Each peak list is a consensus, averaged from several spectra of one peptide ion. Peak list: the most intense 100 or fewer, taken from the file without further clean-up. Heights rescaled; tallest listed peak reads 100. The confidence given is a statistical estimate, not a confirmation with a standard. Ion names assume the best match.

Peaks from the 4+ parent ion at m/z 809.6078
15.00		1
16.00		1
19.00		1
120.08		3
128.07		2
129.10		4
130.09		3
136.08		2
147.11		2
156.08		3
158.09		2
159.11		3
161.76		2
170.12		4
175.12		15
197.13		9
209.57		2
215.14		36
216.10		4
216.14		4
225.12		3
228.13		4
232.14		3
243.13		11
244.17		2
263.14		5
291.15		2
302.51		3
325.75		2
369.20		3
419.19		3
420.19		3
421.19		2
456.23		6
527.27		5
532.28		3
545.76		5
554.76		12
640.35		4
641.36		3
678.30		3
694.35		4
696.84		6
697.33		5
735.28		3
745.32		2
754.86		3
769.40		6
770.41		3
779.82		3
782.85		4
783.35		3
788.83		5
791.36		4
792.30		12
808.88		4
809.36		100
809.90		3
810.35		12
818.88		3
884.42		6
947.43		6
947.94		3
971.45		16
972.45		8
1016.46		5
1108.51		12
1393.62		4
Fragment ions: 175.12 y1, 232.14 y2, 369.20 y3, 456.23 y4, 527.27 y5, 640.35 y6, 769.40 y7, 884.42 y8, 971.45 y9, 1108.51 y10, 554.76 y10++, 696.84 y14++, 947.43 y20++, 243.13 b2, 158.09 y1-NH3, 545.76 y10-H2O++, 225.12 b2-H2O, 215.14 a2, 228.13 internal GAV, 136.08 Y immonium, 216.14 a2 iso1, 641.36 y6 iso1, 697.33 y14++ iso1, 770.41 y7 iso1, 947.94 y20++ iso1, 972.45 y9 iso1
Ranking:
* EILN[+0.9840]TDSMHYHGSNAGN[+0.9840]GGAVHSDEIASHGR: 75%
* EILNTDSMHYHGSN[+0.9840]AGN[+0.9840]GGAVHSDEIASHGR: 10%

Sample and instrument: In terms of species, the sample is from Escherichia coli. The technique used to fragment the peptides was HCD.